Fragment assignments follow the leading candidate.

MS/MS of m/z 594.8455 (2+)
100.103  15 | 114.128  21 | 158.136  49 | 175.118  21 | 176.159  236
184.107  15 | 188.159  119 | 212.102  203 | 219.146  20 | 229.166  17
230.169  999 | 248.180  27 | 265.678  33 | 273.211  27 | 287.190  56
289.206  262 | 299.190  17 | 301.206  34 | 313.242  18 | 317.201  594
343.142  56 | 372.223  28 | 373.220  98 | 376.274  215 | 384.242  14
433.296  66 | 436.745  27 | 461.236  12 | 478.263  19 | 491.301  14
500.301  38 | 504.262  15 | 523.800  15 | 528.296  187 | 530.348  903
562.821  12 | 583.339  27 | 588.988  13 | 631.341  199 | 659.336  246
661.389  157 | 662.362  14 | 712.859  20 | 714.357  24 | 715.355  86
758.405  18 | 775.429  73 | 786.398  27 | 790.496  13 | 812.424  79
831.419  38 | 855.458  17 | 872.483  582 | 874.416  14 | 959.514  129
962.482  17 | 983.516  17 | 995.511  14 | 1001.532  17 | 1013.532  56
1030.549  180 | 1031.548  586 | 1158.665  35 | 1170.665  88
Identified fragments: intact tag at 230.17; y3 at 530.35; b1 at 317.20; y6 at 872.48; a1 at 289.21; b4 at 659.34; y1 at 376.27; int. PN at 212.10; a4 at 631.34; b3 at 528.30; y4 at 661.39; y5 at 775.43; y2 at 433.30; int. PNM at 343.14; a3 at 500.30; y6++ at 436.75; y5-NH3 at 758.41; y6-NH3 at 855.46; int. PN-CO at 184.11
Possible sequences:
1) [+229.1629]-SPNMPGK[+229.1629]: 99%
Modified residues: a TMT 6/10/11-plex tag on the N-terminus and a TMT 6/10/11-plex tag on K7; Formula: C46[13C]8H91N11[15N]2O14S; Precursor mass error: +2.2 ppm; Intensity explained: 67%; Bond coverage: 6 of 6; Measured neutral mass: 1187.676 Da

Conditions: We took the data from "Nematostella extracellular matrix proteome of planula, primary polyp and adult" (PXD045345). Species of origin: Nematostella vectensis. Conditions of this sample: material: decellularized mesoglea (extracellular matrix). Protease: trypsin. The mass spectrometer was Q Exactive.